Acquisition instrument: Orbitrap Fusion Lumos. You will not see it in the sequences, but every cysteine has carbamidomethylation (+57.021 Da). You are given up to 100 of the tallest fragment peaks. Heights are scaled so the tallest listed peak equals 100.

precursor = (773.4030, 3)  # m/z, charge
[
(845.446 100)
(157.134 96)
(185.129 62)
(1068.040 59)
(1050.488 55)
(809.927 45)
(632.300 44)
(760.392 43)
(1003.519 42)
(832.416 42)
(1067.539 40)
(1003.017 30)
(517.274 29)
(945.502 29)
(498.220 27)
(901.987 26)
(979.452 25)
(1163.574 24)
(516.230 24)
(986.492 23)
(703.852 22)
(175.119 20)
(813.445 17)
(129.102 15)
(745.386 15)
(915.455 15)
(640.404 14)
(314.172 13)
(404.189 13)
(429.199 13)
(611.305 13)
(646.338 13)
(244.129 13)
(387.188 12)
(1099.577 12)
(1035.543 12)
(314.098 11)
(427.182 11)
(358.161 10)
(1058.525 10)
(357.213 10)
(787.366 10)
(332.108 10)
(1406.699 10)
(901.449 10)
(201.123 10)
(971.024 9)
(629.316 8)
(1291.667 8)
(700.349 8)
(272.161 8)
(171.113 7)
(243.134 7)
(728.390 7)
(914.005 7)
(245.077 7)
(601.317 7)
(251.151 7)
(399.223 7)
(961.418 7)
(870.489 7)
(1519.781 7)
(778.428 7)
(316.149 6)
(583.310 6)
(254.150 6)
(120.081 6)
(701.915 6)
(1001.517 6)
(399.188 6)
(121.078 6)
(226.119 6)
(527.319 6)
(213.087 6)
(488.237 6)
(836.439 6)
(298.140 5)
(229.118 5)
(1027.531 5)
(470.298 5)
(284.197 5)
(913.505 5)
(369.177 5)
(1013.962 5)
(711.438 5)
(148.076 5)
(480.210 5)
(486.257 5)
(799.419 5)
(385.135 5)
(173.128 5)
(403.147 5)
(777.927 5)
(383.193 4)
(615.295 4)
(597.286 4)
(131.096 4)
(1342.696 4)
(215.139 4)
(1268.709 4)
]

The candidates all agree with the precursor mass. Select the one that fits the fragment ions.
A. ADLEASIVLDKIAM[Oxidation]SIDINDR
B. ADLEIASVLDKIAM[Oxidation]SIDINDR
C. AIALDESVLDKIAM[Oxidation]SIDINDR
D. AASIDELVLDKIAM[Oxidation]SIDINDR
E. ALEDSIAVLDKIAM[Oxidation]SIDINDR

Final answer: E, ALEDSIAVLDKIAM[Oxidation]SIDINDR.

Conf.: confident, 99%
Peak identities: [(157.134, "a2"), (171.113, "int AV"), (173.128, "int SI-CO"), (175.119, "y1"), (185.129, "b2"), (201.123, "int SI"), (215.139, "int LE-CO"), (229.118, "int LD"), (243.134, "int LE"), (244.129, "int DK"), (245.077, "int ED"), (254.150, "int SIA-H2O"), (272.161, "int SIA"), (284.197, "int IAV"), (298.140, "int DSI-H2O"), (314.098, "int EDS-H2O"), (314.172, "b3"), (316.149, "int DSI"), (332.108, "int EDS"), (357.213, "int LDK"), (358.161, "int LED"), (387.188, "int DSIA"), (399.223, "int AVLD"), (404.189, "y3"), (429.199, "b4"), (470.298, "int LDKI"), (488.237, "a5"), (498.220, "b5-H2O"), (516.230, "b5"), (517.274, "y4"), (601.317, "a6"), (611.305, "b6-H2O"), (629.316, "b6"), (632.300, "y5"), (646.338, "y11++"), (700.349, "b7"), (703.852, "y12++"), (728.390, "y13-CH4SO++"), (745.386, "y6"), (760.392, "y13++"), (777.927, "y14-CH4SO++"), (778.428, "y14-CH4SO++ 13C"), (799.419, "b8"), (809.927, "y14++"), (813.445, "y15-CH4SO++"), (832.416, "y7"), (836.439, "y15-H2O++"), (845.446, "y15++"), (901.987, "y16++"), (913.505, "y17-CH4SO++"), (914.005, "y17-CH4SO++ 13C"), (915.455, "y8-CH4SO"), (945.502, "y17++"), (971.024, "y18-CH4SO++"), (979.452, "y8"), (986.492, "y9-CH4SO"), (1003.017, "y18++"), (1003.519, "y18++ 13C"), (1027.531, "b10"), (1035.543, "y19-CH4SO++"), (1050.488, "y9"), (1058.525, "y19-H2O++"), (1067.539, "y19++"), (1068.040, "y19++ 13C"), (1099.577, "y10-CH4SO"), (1163.574, "y10"), (1268.709, "b12"), (1291.667, "y11"), (1342.696, "y12-CH4SO"), (1406.699, "y12"), (1519.781, "y13")]